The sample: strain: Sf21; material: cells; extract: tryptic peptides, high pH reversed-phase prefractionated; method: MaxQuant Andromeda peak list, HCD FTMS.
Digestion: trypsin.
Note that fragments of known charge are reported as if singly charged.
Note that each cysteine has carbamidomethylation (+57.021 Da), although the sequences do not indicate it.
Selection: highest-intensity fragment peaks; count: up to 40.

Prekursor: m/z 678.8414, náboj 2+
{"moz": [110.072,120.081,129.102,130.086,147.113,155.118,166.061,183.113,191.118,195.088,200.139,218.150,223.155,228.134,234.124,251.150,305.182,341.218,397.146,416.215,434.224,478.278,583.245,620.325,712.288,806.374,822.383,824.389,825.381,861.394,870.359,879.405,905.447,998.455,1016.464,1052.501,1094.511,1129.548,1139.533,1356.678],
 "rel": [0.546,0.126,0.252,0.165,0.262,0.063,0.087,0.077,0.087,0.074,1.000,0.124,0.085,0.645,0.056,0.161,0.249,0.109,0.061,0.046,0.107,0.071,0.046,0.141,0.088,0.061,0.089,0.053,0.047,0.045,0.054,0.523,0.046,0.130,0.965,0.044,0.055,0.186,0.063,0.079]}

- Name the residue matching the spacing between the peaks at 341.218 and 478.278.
  The peaks are 137.060 apart, matching histidine (H) with residue mass 137.059.

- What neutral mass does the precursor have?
  (m/z − 1.00728) × 2 = 1355.668 Da.

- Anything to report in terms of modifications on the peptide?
  No, none to report.

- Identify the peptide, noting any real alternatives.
  NIIHGSDSVESAK
Certainty: near certain

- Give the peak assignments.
  110.072	imm H
129.102	y1-H2O
130.086	y1-NH3
147.113	y1
195.088	int. HG
200.139	a2
218.150	y2
223.155	int. IH-CO
228.134	b2
251.150	int. IH
305.182	y3
341.218	b3
397.146	int. HGSD
416.215	y4-H2O
434.224	y4
478.278	b4
620.325	y6
806.374	b8-H2O
822.383	y8
824.389	b8
861.394	y9-H2O
879.405	y9
905.447	b9-H2O
998.455	y10-H2O
1016.464	y10
1052.501	b10
1129.548	y11
1139.533	b11
1356.678	p

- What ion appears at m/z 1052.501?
  You are looking at b10 at m/z 1052.501, which corresponds to the first 10 residues (NIIHGSDSVE), charge 1+.

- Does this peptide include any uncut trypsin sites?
  None.

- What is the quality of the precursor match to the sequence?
  With a calculated m/z of 678.8413, the error comes to +0.1 ppm.

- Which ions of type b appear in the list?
  b2, b3, b4, b8, b10 and b11.